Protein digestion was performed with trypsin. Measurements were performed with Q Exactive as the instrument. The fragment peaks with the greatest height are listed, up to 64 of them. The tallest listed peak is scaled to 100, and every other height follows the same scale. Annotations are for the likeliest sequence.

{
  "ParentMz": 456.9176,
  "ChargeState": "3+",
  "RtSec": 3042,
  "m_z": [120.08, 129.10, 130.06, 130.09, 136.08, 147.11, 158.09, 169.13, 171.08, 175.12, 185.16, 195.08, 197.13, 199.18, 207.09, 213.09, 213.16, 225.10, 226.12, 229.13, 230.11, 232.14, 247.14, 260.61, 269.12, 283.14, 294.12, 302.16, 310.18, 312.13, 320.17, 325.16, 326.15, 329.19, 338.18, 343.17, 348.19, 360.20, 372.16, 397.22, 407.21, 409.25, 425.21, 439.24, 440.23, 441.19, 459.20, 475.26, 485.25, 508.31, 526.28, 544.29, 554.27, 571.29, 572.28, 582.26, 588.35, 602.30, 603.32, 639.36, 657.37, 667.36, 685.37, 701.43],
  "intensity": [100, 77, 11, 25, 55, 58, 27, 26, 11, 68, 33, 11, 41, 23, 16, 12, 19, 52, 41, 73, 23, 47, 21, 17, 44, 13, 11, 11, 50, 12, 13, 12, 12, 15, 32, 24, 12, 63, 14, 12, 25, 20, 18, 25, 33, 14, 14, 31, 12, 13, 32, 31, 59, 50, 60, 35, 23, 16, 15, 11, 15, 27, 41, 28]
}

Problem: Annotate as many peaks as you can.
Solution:
| m/z | ion |
|---|---|
| 175.12 | y1 +R |
| 232.14 | y2 +G |
| 360.20 | y3 +Q |
| 229.13 | y4 2+ +P |
| 571.29 | y5 +N |
| 338.18 | b3 +LSH |
| 425.21 | b4 +S |
| 572.28 | b5 +F |
| 685.37 | b6 +L |
| 158.09 | y1-NH3 |
| 343.17 | y3-NH3 |
| 439.24 | y4-H2O |
| 440.23 | y4-NH3 |
| 320.17 | b3-H2O |
| 407.21 | b4-H2O |
| 554.27 | b5-H2O |
| 667.36 | b6-H2O |
| 397.22 | a4 |
| 544.29 | a5 |
| 657.37 | a6 |
| 207.09 | SH-H2O internal |
| 225.10 | SH internal |
| 226.12 | PQ internal |
| 283.14 | PQG internal |
| 294.12 | SHS-H2O internal |
| 312.13 | SHS internal |
| 348.19 | SFL internal |
| 372.16 | HSF internal |
| 459.20 | SHSF internal |
| 485.25 | HSFL internal |
| 120.08 | F immonium |

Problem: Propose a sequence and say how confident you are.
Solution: LSHSFLLNPQGR
Estimated confidence: near certain

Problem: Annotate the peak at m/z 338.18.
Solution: At m/z 338.18 the ion is b3, which denotes the first 3 residues (LSH), charge 1+.

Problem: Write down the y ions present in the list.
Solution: y1, y2, y3, y4 and y5.

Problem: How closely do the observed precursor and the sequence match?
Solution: From the calculated m/z, 456.9176, an error of 0.0 ppm follows.